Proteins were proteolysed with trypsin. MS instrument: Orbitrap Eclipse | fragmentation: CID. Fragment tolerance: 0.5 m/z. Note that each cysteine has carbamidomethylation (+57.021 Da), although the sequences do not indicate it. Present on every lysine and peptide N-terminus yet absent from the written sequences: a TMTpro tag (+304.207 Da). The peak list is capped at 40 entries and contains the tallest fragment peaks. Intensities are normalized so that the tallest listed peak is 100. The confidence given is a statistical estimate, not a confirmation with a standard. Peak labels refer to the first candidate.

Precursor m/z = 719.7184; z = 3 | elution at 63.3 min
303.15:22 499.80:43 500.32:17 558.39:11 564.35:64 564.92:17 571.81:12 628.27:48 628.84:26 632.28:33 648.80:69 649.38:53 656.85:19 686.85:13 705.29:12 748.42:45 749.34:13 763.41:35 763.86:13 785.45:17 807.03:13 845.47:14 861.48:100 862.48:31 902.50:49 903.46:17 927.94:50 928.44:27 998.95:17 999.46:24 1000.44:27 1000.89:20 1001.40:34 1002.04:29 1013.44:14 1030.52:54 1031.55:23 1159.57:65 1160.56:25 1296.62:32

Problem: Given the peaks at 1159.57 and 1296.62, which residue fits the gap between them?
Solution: The gap equals 137.05 and corresponds to histidine (H), which has a residue mass of 137.06.

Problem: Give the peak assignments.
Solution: [(303.15, "y2"), (632.28, "y5"), (845.47, "y7"), (902.50, "y8"), (1030.52, "y9"), (1159.57, "y10"), (1296.62, "y11"), (648.80, "y11²⁺"), (649.38, "b3"), (748.42, "b4"), (861.48, "b5"), (499.80, "b6²⁺"), (564.35, "b7²⁺"), (628.27, "b8²⁺"), (656.85, "b9²⁺"), (763.41, "b11²⁺"), (807.03, "b12²⁺"), (927.94, "b14²⁺"), (1013.44, "y9-NH3"), (749.34, "b4 M+1"), (862.48, "b5 M+1"), (903.46, "y8 M+1"), (1031.55, "y9 M+1"), (1160.56, "y10 M+1")]

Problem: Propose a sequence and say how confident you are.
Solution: ALCVIHEQGNVSLEQR
Conf.: 99%

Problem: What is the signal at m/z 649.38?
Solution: The peak at m/z 649.38 is the ion b3, which here means the first 3 residues (ALC), charge 1+.

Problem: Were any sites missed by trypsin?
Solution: Count: 0.

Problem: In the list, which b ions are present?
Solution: b3, b4, b5, b6, b7, b8, b9, b11, b12 and b14.